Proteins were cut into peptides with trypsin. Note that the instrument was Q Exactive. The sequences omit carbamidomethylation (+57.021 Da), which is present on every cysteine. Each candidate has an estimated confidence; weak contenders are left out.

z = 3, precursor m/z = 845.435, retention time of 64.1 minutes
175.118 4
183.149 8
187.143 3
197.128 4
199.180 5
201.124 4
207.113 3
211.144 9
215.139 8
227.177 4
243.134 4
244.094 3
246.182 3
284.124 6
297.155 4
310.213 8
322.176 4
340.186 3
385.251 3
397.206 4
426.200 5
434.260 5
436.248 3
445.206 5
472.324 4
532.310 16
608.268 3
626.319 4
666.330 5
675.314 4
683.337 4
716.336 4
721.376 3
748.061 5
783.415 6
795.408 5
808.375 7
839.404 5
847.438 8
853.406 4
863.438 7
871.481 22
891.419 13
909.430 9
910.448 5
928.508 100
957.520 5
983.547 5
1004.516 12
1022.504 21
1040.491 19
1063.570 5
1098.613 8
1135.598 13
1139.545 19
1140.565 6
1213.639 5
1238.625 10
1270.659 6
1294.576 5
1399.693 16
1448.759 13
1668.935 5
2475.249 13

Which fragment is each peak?
y2 +VK at 246.182 | y5 +SQA at 532.310 | y8 +PEI at 871.481 | y8^2 at 436.248 | y9 +G at 928.508 | y11 +GI at 1098.613 | y12 +D at 1213.639 | y13 +G at 1270.659 | y14 +E at 1399.693 | b5 at 445.206 | b6 +Y at 608.268 | b8 +TV at 808.375 | b9 +T at 909.430 | b10 +L at 1022.504 | b11 +I at 1135.598 | b9-18 at 891.419 | b10-18 at 1004.516 | int. TL-28 at 187.143 | int. TL-18 at 197.128 | int. LI-28 at 199.180 | int. TV at 201.124 | int. TL at 215.139 | int. LI at 227.177 | int. IE at 243.134 | int. GPE at 284.124 | int. PEI-18 at 322.176 | int. PEI at 340.186 | int. IGPE at 397.206

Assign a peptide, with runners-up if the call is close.
GSDGKYTVTLIEGDGIGPEISQAVK, probability 0.99

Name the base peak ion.
Identity of m/z 928.508: y9 - the last 9 residues (GPEISQAVK), charge 1+.